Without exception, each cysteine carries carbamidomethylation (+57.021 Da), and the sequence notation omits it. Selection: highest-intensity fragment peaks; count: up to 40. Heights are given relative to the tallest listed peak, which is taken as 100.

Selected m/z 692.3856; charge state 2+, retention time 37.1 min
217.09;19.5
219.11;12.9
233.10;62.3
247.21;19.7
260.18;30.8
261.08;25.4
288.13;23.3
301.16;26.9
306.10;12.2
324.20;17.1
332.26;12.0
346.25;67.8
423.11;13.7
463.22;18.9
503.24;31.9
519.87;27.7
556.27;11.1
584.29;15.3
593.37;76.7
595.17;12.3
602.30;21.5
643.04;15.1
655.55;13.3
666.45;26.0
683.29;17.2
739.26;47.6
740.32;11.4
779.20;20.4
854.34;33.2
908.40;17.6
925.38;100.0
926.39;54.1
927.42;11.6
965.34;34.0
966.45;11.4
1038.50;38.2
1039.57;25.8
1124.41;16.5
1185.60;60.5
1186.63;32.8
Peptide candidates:
  VVFIADHVNELK (99%)
Calculated mass: 1382.7558 Da
Precursor error: +0.6 ppm
Share of listed intensity explained: 66%
Bonds covered: 9 of 11
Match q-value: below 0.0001
Species: Bacillus subtilis
Measured neutral mass: 1382.757 Da
Residues whose order the peaks leave open: N9-E10, L11-K12
Marked peaks: 260.18 y2, 346.25 b3, 463.22 y8^2+, 503.24 y4, 519.87 y9^2+, 584.29 y5-18 or y10-18^2+, 593.37 y10^2+, 602.30 y5, 643.04 y11^2+, 683.29 prec-18^2+, 739.26 y6, 740.32 y6 M+1, 854.34 y7, 908.40 y8-17, 925.38 y8, 926.39 y8 M+1, 1038.50 y9, 1039.57 y9 M+1, 1124.41 b10, 1185.60 y10, 1186.63 y10 M+1

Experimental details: The sample under study is from Bacillus subtilis subsp. subtilis NCIB 3610 = ATCC 6051 = DSM 10. Digested with trypsin. Fragmentation = HCD. Fragment tolerance: 0.5 m/z.